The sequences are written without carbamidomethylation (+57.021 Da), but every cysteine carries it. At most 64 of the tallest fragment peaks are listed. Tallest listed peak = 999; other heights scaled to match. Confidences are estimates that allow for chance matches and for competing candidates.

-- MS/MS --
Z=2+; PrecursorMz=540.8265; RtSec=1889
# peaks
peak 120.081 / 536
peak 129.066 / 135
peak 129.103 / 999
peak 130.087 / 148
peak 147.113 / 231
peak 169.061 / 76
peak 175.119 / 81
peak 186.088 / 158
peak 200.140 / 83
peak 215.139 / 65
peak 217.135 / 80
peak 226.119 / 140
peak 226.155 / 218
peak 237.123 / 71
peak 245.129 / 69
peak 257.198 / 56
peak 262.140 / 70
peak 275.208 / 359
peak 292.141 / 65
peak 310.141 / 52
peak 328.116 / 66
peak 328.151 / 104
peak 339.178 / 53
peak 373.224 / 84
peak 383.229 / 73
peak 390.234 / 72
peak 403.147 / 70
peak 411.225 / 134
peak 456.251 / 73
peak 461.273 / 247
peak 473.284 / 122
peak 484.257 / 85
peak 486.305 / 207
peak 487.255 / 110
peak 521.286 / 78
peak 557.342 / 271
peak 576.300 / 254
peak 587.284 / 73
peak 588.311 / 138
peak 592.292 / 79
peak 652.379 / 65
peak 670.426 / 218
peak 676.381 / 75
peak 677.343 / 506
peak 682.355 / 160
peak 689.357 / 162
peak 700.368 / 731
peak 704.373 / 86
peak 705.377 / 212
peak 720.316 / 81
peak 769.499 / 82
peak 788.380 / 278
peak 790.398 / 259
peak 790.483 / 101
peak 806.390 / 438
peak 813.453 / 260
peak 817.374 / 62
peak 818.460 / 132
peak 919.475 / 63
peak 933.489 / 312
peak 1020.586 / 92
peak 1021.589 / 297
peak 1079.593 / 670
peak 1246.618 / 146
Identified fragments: y1-H2O at 129.103; y2 at 275.208; y5 at 557.342; y1 at 147.113; y6 at 670.426; y4 at 486.305; y1-NH3 at 130.087; b4 at 411.225; y7 at 769.499; a4 at 383.229; y2-H2O at 257.198
Likeliest peptide: (-17.03)-QTVVIAPNKK (fairly high)
Modified residues: cyclisation to pyroglutamate on the N-terminus; Calculated mass: 1079.6339 Da; Error: +4.2 ppm; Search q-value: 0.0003; From protein: FecR domain-containing protein (FUT82_09700, A0A0B7GVK9); Protein positions: 611-620; Observed mass: 1079.638 Da; Order not shown by the fragments: Q1-V3, P7-N8
Looks chimeric with: FPKPTEIETDADKK, charge 3, m/z 540.28; its peaks: b2 at 245.129; b3 at 373.224; y3 at 390.234; y4 at 461.273; y5 at 576.300; y6 at 677.343; b6 at 700.368; y7 at 806.390; b7 at 813.453; y8 at 919.475; y11 at 1246.618

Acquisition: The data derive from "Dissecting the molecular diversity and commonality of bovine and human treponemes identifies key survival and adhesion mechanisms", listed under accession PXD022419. Experimental condition: organism: Treponema phagedenis; material: cell pellet. Enzyme: trypsin. The peptides were measured on Q Exactive.